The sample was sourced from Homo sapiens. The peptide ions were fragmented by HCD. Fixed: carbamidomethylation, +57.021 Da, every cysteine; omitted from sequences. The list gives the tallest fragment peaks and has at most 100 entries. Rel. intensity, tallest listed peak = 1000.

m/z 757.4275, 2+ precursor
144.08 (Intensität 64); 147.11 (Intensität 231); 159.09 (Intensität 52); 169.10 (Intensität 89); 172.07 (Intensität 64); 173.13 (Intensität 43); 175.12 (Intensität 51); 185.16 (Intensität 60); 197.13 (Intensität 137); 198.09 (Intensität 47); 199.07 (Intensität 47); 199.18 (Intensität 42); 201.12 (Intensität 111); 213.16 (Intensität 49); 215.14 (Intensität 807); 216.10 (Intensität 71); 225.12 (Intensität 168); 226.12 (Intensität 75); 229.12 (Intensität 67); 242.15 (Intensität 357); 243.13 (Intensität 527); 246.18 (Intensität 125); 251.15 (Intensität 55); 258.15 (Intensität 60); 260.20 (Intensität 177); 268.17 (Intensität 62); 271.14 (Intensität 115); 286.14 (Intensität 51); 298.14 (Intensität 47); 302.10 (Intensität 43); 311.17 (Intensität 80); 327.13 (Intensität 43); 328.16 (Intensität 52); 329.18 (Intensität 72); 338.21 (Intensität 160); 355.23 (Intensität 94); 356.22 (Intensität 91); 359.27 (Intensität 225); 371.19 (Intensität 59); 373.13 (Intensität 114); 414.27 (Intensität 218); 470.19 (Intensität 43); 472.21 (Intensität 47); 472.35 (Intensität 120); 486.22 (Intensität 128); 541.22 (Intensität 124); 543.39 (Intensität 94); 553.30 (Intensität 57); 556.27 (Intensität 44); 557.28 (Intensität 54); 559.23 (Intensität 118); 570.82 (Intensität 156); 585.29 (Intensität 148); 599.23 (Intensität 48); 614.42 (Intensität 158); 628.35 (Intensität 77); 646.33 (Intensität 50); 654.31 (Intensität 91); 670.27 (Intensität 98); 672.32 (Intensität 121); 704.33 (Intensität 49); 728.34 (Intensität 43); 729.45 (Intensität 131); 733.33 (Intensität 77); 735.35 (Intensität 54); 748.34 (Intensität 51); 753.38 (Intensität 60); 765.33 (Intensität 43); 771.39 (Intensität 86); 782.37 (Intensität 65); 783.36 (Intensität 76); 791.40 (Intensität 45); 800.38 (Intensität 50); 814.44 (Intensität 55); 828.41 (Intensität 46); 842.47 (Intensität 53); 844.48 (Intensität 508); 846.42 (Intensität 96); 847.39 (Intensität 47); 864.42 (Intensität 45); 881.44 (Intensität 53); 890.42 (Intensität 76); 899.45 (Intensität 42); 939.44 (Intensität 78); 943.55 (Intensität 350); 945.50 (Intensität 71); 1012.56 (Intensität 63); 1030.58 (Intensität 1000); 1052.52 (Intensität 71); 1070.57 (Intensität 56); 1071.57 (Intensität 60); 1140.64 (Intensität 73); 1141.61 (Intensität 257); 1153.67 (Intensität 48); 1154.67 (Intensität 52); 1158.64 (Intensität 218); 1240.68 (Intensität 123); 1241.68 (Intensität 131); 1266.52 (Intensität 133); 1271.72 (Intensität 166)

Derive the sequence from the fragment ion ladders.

The precursor m/z of 757.4275 at charge 2+ translates to a neutral mass of 1512.840 Da.

The y series goes from the C-terminus, and its starting value is water plus a proton (19.018):
y1 147.11: +128.09 = K
y2 260.20: +113.09 = L/I
y3 359.27: +99.07 = V
y4 472.35: +113.08 = L/I
y5 543.39: +71.04 = A
y6 614.42: +71.03 = A
y7 729.45: +115.03 = D
y8 844.48: +115.03 = D
y9 943.55: +99.07 = V
y10 1030.58: +87.03 = S
y11 1158.64: +128.06 = Q
y12 1271.72: +113.08 = L/I
Gap between the last y ion and the whole peptide (MH+): 242.13 = a mass that would fit E + L/I, or K + N

b-ion series, N-terminus onward, starting at 1.007 (a proton):
b2 243.13: +242.12 = a mass that would fit E + L/I, or K + N
b3 356.22: +113.09 = L/I

These singly charged ions give only part of the sequence: (242.12 Da)LQSVDDAALVLK. Read L as L or I.

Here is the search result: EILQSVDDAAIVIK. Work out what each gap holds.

EI weighs 242.127, for the gap of 242.12.
The peptide's calculated mass is 1512.840 Da.

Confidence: high
Annotated peaks:
ion	m/z
y1	147.11
internal-IV-CO	185.16
internal-QS-H2O	198.09
internal-IV	213.16
a2	215.14
internal-QS	216.10
b2-H2O	225.12
internal-LQ	242.15
b2	243.13
y2	260.20
internal-DDA	302.10
internal-LQS-H2O	311.17
internal-LQS	329.18
b3-H2O	338.21
internal-ILQ	355.23
b3	356.22
y3	359.27
internal-DAAI	371.19
internal-DDAA	373.13
y4	472.35
y5	543.39
b5-H2O	553.30
y11-H2O²⁺	570.82
y6	614.42
y7	729.45
y8	844.48
y9	943.55
y10	1030.58
y11-H2O	1140.64
y11-NH3	1141.61
y11	1158.64
y12	1271.72